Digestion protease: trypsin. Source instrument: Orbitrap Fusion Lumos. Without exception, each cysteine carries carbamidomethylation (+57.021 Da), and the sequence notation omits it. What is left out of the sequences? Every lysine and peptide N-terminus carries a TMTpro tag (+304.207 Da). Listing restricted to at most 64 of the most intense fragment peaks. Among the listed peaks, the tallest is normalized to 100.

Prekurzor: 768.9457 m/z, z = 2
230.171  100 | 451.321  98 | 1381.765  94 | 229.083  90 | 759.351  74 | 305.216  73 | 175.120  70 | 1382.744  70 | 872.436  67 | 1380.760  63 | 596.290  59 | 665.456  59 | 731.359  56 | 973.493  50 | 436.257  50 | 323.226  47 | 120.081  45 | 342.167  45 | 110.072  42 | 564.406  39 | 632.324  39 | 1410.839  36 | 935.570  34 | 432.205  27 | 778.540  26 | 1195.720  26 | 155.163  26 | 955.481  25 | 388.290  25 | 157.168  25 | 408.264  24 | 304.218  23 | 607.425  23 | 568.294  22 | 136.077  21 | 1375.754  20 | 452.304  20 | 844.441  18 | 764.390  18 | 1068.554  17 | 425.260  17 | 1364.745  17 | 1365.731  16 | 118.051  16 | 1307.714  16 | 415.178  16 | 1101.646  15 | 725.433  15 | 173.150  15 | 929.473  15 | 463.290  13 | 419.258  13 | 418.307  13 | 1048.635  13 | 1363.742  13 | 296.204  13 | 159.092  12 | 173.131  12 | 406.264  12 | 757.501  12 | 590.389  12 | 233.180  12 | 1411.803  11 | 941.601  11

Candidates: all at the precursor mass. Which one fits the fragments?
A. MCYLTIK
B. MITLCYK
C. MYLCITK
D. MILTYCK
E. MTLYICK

Candidate A. The b and y ion matches total 11 for A, 3 for B, 5 for C, 3 for D and 3 for E.

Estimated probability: 0.99
What each peak is: Imm-Y (136.08) | cleaved tag (305.22) | a1 (408.26) | b1 (436.26) | y1 (451.32) | y2 (564.41) | a2 (568.29) | b2 (596.29) | y3 (665.46) | a3 (731.36) | b3 (759.35) | y4 (778.54) | a4 (844.44) | b4 (872.44) | y5 (941.60) | b5-H2O (955.48) | b5 (973.49) | b6-H2O (1068.55) | y6 (1101.65)